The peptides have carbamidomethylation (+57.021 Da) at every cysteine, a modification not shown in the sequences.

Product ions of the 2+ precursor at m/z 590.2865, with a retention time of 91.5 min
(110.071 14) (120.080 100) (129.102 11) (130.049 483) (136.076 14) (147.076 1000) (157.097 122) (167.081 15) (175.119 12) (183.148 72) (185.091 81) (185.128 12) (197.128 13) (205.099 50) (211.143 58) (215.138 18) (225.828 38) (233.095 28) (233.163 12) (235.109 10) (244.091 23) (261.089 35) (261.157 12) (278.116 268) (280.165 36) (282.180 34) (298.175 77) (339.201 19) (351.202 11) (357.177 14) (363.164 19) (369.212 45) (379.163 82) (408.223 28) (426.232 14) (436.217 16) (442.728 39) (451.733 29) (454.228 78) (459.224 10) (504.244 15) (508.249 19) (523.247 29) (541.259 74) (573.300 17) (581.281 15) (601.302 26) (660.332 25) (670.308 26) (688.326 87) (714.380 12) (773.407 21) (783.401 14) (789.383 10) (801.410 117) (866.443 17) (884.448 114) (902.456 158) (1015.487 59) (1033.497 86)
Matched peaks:
147.08: y1 +Q
278.12: y2 +M
379.16: y3 +T
185.09: b2 +SP
298.18: b3 +L
369.21: b4 +A
426.23: b5 +G
541.26: b6 +D
688.33: b7 +F
801.41: b8 +I
902.46: b9 +T
1033.50: b10 +M
130.05: y1-NH3
261.09: y2-NH3
167.08: b2-H2O
280.17: b3-H2O
351.20: b4-H2O
408.22: b5-H2O
523.25: b6-H2O
783.40: b8-H2O
884.45: b9-H2O
1015.49: b10-H2O
157.10: a2
660.33: a7
581.28: precursor-H2O^2
183.15: internal PL-CO
185.13: internal LA
197.13: internal IT-H2O
205.10: internal TM-CO
211.14: internal PL
215.14: internal IT
233.10: internal TM
233.16: internal FI-CO
244.09: internal AGD
261.16: internal FI
282.18: internal PLA
339.20: internal PLAG
357.18: internal LAGD
454.23: internal PLAGD
120.08: immonium F
Candidate: SPLAGDFITMQ (99%)
Monoisotopic mass: 1178.5642 Da | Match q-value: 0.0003 | Protein: Actin-like protein 6A (ACTL6A, O96019) | Residues: 195-205 | Neutral mass: 1178.558 Da | Specificity: one end was not made by the enzyme | Residues whose order the peaks leave open: S1-P2

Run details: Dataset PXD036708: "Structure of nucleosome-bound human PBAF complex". This sample is of Homo sapiens origin. Recorded for this sample: strain: Expi293F; material: purified recombinant PBAF complex bound to acetylated nucleosome; treatment: DSS cross-linking with ADP-BeF3. The sample was digested using trypsin. Tandem mass spectra were obtained on Q Exactive by means of HCD fragmentation.